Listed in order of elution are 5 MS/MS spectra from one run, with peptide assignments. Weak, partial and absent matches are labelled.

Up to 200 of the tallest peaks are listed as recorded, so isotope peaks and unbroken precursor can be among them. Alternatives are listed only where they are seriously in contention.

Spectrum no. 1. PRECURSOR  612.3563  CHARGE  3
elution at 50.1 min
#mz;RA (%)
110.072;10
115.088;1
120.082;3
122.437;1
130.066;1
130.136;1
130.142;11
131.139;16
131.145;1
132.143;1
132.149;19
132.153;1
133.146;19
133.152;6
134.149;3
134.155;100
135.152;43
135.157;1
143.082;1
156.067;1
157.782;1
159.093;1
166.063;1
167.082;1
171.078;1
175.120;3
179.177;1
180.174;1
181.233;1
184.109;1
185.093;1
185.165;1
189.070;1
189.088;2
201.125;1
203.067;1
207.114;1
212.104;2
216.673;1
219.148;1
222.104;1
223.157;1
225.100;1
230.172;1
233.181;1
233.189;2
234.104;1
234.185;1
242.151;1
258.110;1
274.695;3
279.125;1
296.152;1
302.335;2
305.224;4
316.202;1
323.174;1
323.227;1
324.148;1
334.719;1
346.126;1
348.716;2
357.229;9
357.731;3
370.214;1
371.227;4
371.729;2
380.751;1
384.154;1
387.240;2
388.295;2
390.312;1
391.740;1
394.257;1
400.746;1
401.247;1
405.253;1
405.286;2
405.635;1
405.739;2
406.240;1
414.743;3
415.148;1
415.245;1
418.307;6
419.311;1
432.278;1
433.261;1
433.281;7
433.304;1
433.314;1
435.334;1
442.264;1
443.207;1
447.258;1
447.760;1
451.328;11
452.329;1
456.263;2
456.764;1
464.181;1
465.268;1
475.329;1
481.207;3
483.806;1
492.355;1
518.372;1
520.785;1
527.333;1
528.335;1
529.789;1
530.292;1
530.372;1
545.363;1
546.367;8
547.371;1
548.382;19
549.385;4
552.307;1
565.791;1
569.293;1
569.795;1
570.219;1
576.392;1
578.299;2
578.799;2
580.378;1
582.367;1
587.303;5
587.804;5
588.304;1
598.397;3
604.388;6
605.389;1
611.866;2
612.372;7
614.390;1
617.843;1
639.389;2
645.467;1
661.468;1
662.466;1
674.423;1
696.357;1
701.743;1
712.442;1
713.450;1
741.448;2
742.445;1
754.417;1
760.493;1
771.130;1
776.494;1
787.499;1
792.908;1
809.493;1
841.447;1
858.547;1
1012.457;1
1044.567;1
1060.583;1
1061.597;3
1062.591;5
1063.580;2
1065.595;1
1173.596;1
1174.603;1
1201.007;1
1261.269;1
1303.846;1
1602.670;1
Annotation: [(451.328, "y(1)"), (548.382, "y(2)"), (274.695, "y(2)(2+)"), (661.468, "y(3)"), (776.494, "y(4)"), (418.307, "b(1)"), (604.388, "b(2)"), (741.448, "b(3)"), (371.227, "b(3)(2+)"), (414.743, "b(4)(2+)"), (465.268, "b(5)(2+)"), (529.789, "b(6)(2+)"), (1173.596, "b(7)"), (587.303, "b(7)(2+)"), (433.314, "y(1)-18"), (530.372, "y(2)-18"), (405.739, "b(4)-18(2+)"), (456.263, "b(5)-18(2+)"), (520.785, "b(6)-18(2+)"), (578.299, "b(7)-18(2+)"), (390.312, "a(1)"), (576.392, "a(2)"), (110.072, "imm. H"), (159.093, "imm. W"), (130.136, "tag reporter"), (130.142, "tag reporter"), (131.139, "tag reporter"), (131.145, "tag reporter"), (132.143, "tag reporter"), (132.149, "tag reporter"), (132.153, "tag reporter"), (133.146, "tag reporter"), (133.152, "tag reporter"), (134.149, "tag reporter"), (134.155, "tag reporter"), (135.152, "tag reporter"), (135.157, "tag reporter"), (371.729, "b(3)(2+) isotope"), (406.240, "b(4)-18(2+) isotope"), (415.245, "b(4)(2+) isotope"), (419.311, "b(1) isotope"), (452.329, "y(1) isotope"), (456.764, "b(5)-18(2+) isotope"), (530.292, "b(6)(2+) isotope"), (549.385, "y(2) isotope"), (578.799, "b(7)-18(2+) isotope"), (587.804, "b(7)(2+) isotope"), (588.304, "b(7)(2+) 2nd isotope"), (605.389, "b(2) isotope"), (662.466, "y(3) isotope"), (742.445, "b(3) isotope"), (1174.603, "b(7) isotope")]
Call: [TMTpro]-LWHSTEDIPK[TMTpro] selected as M+1
How sure: firm, 99%

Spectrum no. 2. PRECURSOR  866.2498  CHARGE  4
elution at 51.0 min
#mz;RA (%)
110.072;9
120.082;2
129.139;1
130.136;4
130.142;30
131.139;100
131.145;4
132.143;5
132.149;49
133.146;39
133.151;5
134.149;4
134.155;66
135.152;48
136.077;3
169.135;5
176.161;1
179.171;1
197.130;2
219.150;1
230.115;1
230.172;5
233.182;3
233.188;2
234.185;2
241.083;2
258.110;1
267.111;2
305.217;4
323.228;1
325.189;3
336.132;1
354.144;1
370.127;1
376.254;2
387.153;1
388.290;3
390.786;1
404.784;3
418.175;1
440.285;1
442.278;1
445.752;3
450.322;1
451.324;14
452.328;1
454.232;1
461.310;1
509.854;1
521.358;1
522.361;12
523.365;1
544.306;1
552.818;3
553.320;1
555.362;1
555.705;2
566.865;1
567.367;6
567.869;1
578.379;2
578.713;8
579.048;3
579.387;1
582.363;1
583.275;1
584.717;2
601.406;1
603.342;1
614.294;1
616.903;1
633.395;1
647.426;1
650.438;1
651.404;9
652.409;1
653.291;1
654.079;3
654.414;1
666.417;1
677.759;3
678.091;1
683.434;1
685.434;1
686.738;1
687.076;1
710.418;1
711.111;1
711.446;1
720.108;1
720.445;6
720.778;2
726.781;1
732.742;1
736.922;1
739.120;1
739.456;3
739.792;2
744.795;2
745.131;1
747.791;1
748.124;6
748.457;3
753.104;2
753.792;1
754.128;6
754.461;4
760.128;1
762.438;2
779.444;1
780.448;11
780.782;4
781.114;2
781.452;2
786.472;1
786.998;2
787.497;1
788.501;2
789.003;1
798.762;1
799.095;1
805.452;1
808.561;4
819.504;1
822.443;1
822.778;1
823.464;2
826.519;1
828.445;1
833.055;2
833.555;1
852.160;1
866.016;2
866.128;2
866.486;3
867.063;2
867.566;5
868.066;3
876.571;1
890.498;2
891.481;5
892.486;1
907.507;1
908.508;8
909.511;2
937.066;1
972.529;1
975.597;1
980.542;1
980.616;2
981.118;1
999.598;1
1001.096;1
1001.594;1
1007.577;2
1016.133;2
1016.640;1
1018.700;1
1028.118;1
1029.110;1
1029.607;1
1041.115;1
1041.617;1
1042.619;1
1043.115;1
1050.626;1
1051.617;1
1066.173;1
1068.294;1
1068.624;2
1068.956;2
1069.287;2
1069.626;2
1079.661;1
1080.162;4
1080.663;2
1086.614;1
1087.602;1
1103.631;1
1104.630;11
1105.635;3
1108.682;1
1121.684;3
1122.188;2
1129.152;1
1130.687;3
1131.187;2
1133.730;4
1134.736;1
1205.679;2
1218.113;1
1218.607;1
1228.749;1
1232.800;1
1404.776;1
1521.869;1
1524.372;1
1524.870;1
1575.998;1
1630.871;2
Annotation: [(451.324, "y(1)"), (522.361, "y(2)"), (651.404, "y(3)"), (780.448, "y(4)"), (908.508, "y(5)"), (1007.577, "y(6)"), (1104.630, "y(7)"), (552.818, "y(7)(2+)"), (1205.679, "y(8)"), (603.342, "y(8)(2+)"), (1404.776, "y(10)"), (1630.871, "y(12)"), (376.254, "b(1)"), (808.561, "b(2)"), (404.784, "b(2)(2+)"), (1018.700, "b(4)"), (509.854, "b(4)(2+)"), (1133.730, "b(5)"), (567.367, "b(5)(2+)"), (1232.800, "b(6)"), (616.903, "b(6)(2+)"), (833.055, "b(7)(2+)"), (555.705, "b(7)(3+)"), (686.738, "b(10)(3+)"), (710.418, "b(11)(3+)"), (1129.152, "b(12)(2+)"), (753.104, "b(12)(3+)"), (852.160, "b(15)(3+)"), (633.395, "y(3)-18"), (762.438, "y(4)-18"), (890.498, "y(5)-18"), (891.481, "y(5)-17"), (445.752, "y(5)-18(2+)"), (1086.614, "y(7)-18"), (1087.602, "y(7)-17"), (544.306, "y(7)-17(2+)"), (980.616, "b(10)-98(2+)"), (1016.133, "b(11)-98(2+)"), (1080.162, "b(12)-98(2+)"), (1130.687, "b(13)-98(2+)"), (1228.749, "b(15)-98(2+)"), (169.135, "int(PV-28)"), (197.130, "int(PV)"), (230.115, "int(QT)"), (258.110, "int(QE)"), (325.189, "int(PVQ)"), (387.153, "int(QEE)"), (454.232, "int(PVQE)"), (583.275, "int(PVQEE)"), (305.217, "cleaved tag"), (129.139, "tag reporter"), (130.136, "tag reporter"), (130.142, "tag reporter"), (131.139, "tag reporter"), (131.145, "tag reporter"), (132.143, "tag reporter"), (132.149, "tag reporter"), (133.146, "tag reporter"), (133.151, "tag reporter"), (134.149, "tag reporter"), (134.155, "tag reporter"), (135.152, "tag reporter"), (452.328, "y(1) isotope"), (523.365, "y(2) isotope"), (553.320, "y(7)(2+) isotope"), (567.869, "b(5)(2+) isotope"), (652.409, "y(3) isotope"), (687.076, "b(10)(3+) isotope"), (781.452, "y(4) isotope"), (833.555, "b(7)(2+) isotope"), (892.486, "y(5)-17 isotope"), (909.511, "y(5) isotope"), (981.118, "b(10)-98(2+) isotope"), (1016.640, "b(11)-98(2+) isotope"), (1080.663, "b(12)-98(2+) isotope"), (1105.635, "y(7) isotope"), (1131.187, "b(13)-98(2+) isotope"), (1134.736, "b(5) isotope")]
Call: [TMTpro]-AK[TMTpro]PLDVK[TMTpro]S[Phospho]PEAQTPVQEEAK[TMTpro]
How sure: firm, 98%

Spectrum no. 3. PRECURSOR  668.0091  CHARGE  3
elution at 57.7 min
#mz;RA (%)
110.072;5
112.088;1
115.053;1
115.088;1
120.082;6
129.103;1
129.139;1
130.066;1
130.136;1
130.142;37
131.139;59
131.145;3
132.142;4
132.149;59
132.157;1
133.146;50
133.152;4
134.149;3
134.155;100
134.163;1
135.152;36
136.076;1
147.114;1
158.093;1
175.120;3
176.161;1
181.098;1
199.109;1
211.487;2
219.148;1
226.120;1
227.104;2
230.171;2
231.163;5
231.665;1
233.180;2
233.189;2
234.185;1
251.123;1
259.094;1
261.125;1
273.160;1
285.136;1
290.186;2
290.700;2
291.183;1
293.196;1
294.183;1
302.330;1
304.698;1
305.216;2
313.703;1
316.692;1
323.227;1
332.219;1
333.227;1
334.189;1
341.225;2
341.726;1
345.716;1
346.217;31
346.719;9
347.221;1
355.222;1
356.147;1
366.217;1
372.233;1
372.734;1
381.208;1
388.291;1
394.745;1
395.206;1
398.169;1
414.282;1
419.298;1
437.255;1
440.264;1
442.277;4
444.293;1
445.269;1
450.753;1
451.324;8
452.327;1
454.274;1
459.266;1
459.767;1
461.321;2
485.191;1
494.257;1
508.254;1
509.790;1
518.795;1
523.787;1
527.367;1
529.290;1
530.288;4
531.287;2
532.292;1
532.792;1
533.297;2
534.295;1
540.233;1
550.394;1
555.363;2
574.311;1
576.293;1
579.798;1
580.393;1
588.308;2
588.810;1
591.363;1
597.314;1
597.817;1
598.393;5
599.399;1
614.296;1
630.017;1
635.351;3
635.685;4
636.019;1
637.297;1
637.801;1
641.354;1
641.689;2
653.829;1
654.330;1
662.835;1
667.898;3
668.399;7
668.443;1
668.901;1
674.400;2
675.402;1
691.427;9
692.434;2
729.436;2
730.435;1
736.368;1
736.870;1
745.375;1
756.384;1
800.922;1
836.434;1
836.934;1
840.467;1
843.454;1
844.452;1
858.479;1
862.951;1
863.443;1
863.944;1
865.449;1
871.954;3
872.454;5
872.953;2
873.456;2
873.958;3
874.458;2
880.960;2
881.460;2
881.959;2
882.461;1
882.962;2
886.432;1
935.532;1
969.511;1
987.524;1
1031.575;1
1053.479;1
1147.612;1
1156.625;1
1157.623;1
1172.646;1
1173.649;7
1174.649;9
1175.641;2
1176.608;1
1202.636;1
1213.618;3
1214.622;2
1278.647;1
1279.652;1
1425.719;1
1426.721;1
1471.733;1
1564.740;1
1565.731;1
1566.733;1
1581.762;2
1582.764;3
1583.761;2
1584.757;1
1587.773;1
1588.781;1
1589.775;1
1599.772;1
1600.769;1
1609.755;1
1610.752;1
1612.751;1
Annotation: [(451.324, "y(1)"), (598.393, "y(2)"), (729.436, "y(3)"), (858.479, "y(4)"), (987.524, "y(5)"), (1213.618, "y(7)"), (461.321, "b(1)"), (231.163, "b(1)(2+)"), (304.698, "b(2)(2+)"), (395.206, "b(3)(2+)"), (508.254, "b(5)(2+)"), (637.297, "b(7)(2+)"), (840.467, "y(4)-18"), (969.511, "y(5)-18"), (591.363, "b(2)-17"), (691.427, "b(3)-98"), (346.217, "b(3)-98(2+)"), (394.745, "b(4)-98(2+)"), (459.266, "b(5)-98(2+)"), (523.787, "b(6)-98(2+)"), (588.308, "b(7)-98(2+)"), (653.829, "b(8)-98(2+)"), (580.393, "a(2)"), (635.351, "parent-98(3+)"), (199.109, "int(PE-28)"), (227.104, "int(PE)"), (259.094, "int(EE)"), (356.147, "int(PEE)"), (485.191, "int(PEEE)"), (112.088, "imm. R-17"), (120.082, "imm. F"), (305.216, "cleaved tag"), (129.139, "tag reporter"), (130.136, "tag reporter"), (130.142, "tag reporter"), (131.139, "tag reporter"), (131.145, "tag reporter"), (132.142, "tag reporter"), (132.149, "tag reporter"), (133.146, "tag reporter"), (133.152, "tag reporter"), (134.149, "tag reporter"), (134.155, "tag reporter"), (135.152, "tag reporter"), (231.665, "b(1)(2+) isotope"), (346.719, "b(3)-98(2+) isotope"), (347.221, "b(3)-98(2+) 2nd isotope"), (452.327, "y(1) isotope"), (459.767, "b(5)-98(2+) isotope"), (588.810, "b(7)-98(2+) isotope"), (599.399, "y(2) isotope"), (635.685, "parent-98(3+) isotope"), (636.019, "parent-98(3+) 2nd isotope"), (637.801, "b(7)(2+) isotope"), (654.330, "b(8)-98(2+) isotope"), (692.434, "b(3)-98 isotope"), (730.435, "y(3) isotope"), (1214.622, "y(7) isotope")]
Call: [TMTpro]-RFT[Phospho]PEEEMFK[TMTpro]
How sure: firm, 99%

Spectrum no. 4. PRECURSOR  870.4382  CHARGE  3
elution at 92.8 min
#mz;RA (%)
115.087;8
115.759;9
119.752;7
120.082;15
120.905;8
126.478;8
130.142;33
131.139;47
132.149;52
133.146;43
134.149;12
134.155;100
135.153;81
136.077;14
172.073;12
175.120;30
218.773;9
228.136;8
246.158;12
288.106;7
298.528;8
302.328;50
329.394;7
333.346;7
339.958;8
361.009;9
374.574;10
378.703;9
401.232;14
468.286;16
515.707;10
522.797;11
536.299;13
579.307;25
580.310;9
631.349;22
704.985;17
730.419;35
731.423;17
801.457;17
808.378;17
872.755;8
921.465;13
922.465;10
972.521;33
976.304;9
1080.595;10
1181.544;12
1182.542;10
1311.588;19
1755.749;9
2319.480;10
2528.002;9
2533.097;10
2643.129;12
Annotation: [(175.120, "y(1)"), (246.158, "y(2)"), (579.307, "y(4)"), (808.378, "y(6)"), (921.465, "y(7)"), (1181.544, "y(9)"), (468.286, "b(1)"), (631.349, "b(2)"), (730.419, "b(3)"), (801.457, "b(4)"), (972.521, "b(6)"), (172.073, "int(GN)"), (228.136, "int(NL)"), (120.082, "imm. F"), (136.077, "imm. Y"), (130.142, "tag reporter"), (131.139, "tag reporter"), (132.149, "tag reporter"), (133.146, "tag reporter"), (134.149, "tag reporter"), (134.155, "tag reporter"), (135.153, "tag reporter"), (580.310, "y(4) isotope"), (731.423, "b(3) isotope"), (922.465, "y(7) isotope"), (1182.542, "y(9) isotope")]
Call: [TMTpro]-YYVAGNVNLEEMLNDFWAR selected as M+1
How sure: tentative, 55%
Other contenders: [TMTpro]-YYVAGNVN[Deamidated]LEEMLNDFWAR (tentative, 40%)

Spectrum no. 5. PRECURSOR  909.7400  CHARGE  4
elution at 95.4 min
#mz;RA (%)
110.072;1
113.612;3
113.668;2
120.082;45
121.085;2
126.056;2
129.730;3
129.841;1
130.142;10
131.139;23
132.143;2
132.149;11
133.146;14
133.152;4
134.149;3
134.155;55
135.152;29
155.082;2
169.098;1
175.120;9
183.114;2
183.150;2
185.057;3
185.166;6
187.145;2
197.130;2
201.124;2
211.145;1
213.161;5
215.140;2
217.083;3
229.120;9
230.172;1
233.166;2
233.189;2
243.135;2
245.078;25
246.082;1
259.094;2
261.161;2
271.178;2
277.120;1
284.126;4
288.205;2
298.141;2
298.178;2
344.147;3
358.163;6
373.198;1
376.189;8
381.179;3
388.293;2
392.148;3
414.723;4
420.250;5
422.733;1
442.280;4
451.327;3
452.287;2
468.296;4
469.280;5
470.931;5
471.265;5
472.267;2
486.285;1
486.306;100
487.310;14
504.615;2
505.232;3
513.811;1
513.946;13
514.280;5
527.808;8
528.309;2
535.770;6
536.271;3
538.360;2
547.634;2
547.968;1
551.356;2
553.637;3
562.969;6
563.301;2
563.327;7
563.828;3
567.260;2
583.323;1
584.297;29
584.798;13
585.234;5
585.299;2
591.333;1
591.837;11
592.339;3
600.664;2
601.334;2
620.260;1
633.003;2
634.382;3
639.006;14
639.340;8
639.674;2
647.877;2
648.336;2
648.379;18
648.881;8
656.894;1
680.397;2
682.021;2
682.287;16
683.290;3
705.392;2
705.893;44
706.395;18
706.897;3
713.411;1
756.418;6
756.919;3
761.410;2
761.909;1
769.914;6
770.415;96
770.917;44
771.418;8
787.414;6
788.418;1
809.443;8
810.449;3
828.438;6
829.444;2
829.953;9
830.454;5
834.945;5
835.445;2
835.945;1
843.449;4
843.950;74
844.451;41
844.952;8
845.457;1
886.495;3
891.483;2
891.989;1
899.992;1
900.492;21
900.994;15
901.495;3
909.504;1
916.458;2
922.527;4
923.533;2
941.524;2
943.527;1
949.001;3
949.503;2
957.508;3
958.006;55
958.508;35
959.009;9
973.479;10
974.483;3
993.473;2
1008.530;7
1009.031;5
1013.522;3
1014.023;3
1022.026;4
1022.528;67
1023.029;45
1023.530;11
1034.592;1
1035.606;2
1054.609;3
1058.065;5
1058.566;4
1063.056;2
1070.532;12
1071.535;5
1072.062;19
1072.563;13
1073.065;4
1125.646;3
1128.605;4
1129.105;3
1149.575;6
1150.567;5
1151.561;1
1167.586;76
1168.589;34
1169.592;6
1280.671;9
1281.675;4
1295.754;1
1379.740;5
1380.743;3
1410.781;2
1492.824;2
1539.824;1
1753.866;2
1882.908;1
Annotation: [(175.120, "y(1)"), (288.205, "y(2)"), (486.306, "y(4)"), (601.334, "y(5)"), (787.414, "y(6)"), (916.458, "y(7)"), (973.479, "y(8)"), (1070.532, "y(9)"), (535.770, "y(9)(2+)"), (1167.586, "y(10)"), (584.297, "y(10)(2+)"), (1280.671, "y(11)"), (1379.740, "y(12)"), (1492.824, "y(13)"), (420.250, "b(1)"), (713.411, "b(3)"), (828.438, "b(4)"), (414.723, "b(4)(2+)"), (941.524, "b(5)"), (471.265, "b(5)(2+)"), (1054.609, "b(6)"), (527.808, "b(6)(2+)"), (1125.646, "b(7)"), (563.327, "b(7)(2+)"), (591.837, "b(8)(2+)"), (1295.754, "b(9)"), (648.379, "b(9)(2+)"), (1410.781, "b(10)"), (705.893, "b(10)(2+)"), (470.931, "b(10)(3+)"), (1539.824, "b(11)"), (770.415, "b(11)(2+)"), (513.946, "b(11)(3+)"), (843.950, "b(12)(2+)"), (562.969, "b(12)(3+)"), (900.492, "b(13)(2+)"), (600.664, "b(13)(3+)"), (958.006, "b(14)(2+)"), (639.006, "b(14)(3+)"), (1022.528, "b(15)(2+)"), (682.021, "b(15)(3+)"), (1072.062, "b(16)(2+)"), (1128.605, "b(17)(2+)"), (271.178, "y(2)-17"), (468.296, "y(4)-18"), (469.280, "y(4)-17"), (583.323, "y(5)-18"), (1149.575, "y(10)-18"), (761.410, "b(11)-18(2+)"), (834.945, "b(12)-18(2+)"), (891.483, "b(13)-18(2+)"), (949.001, "b(14)-18(2+)"), (1013.522, "b(15)-18(2+)"), (1063.056, "b(16)-18(2+)"), (155.082, "int(PG)"), (183.150, "int(LP-28)"), (185.166, "int(VI-28)"), (187.145, "int(TI-28)"), (197.130, "int(TI-18)"), (201.124, "int(DL-28)"), (211.145, "int(LP)"), (213.161, "int(VI)"), (215.140, "int(TI)"), (217.083, "int(DE-28)"), (229.120, "int(DL)"), (233.166, "int(FL-28)"), (245.078, "int(DE)"), (261.161, "int(FL)"), (277.120, "int(EF)"), (284.126, "int(PGE)"), (344.147, "int(DEV)"), (358.163, "int(IDE)"), (376.189, "int(FLD)"), (381.179, "int(PPGE)"), (392.148, "int(DEF)"), (505.232, "int(IDEF)"), (567.260, "int(PPGEW)"), (585.234, "int(PGEWD)"), (682.287, "int(PPGEWD)"), (110.072, "imm. H"), (120.082, "imm. F"), (130.142, "tag reporter"), (131.139, "tag reporter"), (132.143, "tag reporter"), (132.149, "tag reporter"), (133.146, "tag reporter"), (133.152, "tag reporter"), (134.149, "tag reporter"), (134.155, "tag reporter"), (135.152, "tag reporter"), (121.085, "imm. F isotope"), (246.082, "int(DE) isotope"), (487.310, "y(4) isotope"), (514.280, "b(11)(3+) isotope"), (528.309, "b(6)(2+) isotope"), (536.271, "y(9)(2+) isotope"), (563.301, "b(12)(3+) isotope"), (563.828, "b(7)(2+) isotope"), (584.798, "y(10)(2+) isotope"), (585.299, "y(10)(2+) 2nd isotope"), (592.339, "b(8)(2+) isotope"), (639.340, "b(14)(3+) isotope"), (639.674, "b(14)(3+) 2nd isotope"), (648.881, "b(9)(2+) isotope"), (683.290, "int(PPGEWD) isotope"), (706.395, "b(10)(2+) isotope"), (706.897, "b(10)(2+) 2nd isotope"), (761.909, "b(11)-18(2+) isotope"), (770.917, "b(11)(2+) isotope"), (771.418, "b(11)(2+) 2nd isotope"), (788.418, "y(6) isotope"), (829.444, "b(4) isotope"), (835.445, "b(12)-18(2+) isotope"), (835.945, "b(12)-18(2+) 2nd isotope"), (844.451, "b(12)(2+) isotope"), (844.952, "b(12)(2+) 2nd isotope"), (845.457, "b(12)(2+) 3rd isotope"), (891.989, "b(13)-18(2+) isotope"), (900.994, "b(13)(2+) isotope"), (901.495, "b(13)(2+) 2nd isotope"), (949.503, "b(14)-18(2+) isotope"), (958.508, "b(14)(2+) isotope"), (959.009, "b(14)(2+) 2nd isotope"), (974.483, "y(8) isotope"), (1014.023, "b(15)-18(2+) isotope"), (1023.029, "b(15)(2+) isotope"), (1023.530, "b(15)(2+) 2nd isotope"), (1071.535, "y(9) isotope"), (1072.563, "b(16)(2+) isotope"), (1073.065, "b(16)(2+) 2nd isotope"), (1129.105, "b(17)(2+) isotope"), (1168.589, "y(10) isotope"), (1169.592, "y(10) 2nd isotope"), (1281.675, "y(11) isotope"), (1380.743, "y(12) isotope")]
Call: [TMTpro]-DRHDLIAGIDEFLDEVIVLPPGEWDPTIR selected as M+1
How sure: firm, 99%

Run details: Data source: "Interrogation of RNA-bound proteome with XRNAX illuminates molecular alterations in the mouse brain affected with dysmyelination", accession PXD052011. The sample analysed here came from Mus musculus. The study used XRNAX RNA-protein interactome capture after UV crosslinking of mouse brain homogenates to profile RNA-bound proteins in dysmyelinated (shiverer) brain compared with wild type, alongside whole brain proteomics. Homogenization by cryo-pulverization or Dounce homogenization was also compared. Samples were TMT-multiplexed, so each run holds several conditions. Sample conditions: material: whole brain. The proteins had been digested by trypsin. The spectra come from Q Exactive HF-X, and fragmentation was by HCD.